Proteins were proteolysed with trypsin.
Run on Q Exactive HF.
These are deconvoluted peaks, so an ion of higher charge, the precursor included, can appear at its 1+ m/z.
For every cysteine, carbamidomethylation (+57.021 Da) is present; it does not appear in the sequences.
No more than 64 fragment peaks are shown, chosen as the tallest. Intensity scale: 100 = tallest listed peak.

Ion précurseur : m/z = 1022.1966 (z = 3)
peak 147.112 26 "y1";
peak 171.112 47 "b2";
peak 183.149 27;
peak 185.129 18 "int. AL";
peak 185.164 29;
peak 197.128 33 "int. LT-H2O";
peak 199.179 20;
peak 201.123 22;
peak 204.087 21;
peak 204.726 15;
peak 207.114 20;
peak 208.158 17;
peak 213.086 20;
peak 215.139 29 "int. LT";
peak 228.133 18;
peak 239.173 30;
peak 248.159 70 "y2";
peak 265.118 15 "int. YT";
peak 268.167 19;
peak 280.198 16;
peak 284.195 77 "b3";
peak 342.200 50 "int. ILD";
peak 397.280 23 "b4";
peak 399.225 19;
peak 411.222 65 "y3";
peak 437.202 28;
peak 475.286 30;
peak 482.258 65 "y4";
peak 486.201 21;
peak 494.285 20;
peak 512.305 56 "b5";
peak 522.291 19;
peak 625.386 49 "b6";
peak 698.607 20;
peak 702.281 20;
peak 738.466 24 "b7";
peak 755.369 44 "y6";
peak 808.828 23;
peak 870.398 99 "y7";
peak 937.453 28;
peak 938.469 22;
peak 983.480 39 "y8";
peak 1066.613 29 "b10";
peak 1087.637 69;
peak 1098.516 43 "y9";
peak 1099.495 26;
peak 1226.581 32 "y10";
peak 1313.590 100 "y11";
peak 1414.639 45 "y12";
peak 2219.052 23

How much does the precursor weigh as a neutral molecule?
By the relation M = (m/z − 1.00728) × 3, M is 3063.568 Da.

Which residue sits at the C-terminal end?
The residue is lysine (K).

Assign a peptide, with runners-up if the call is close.
#1 AVILDLLQEALTEAGLTSQDIDCIAYTK 0.99

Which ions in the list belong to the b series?
b2, b3, b4, b5, b6, b7 and b10.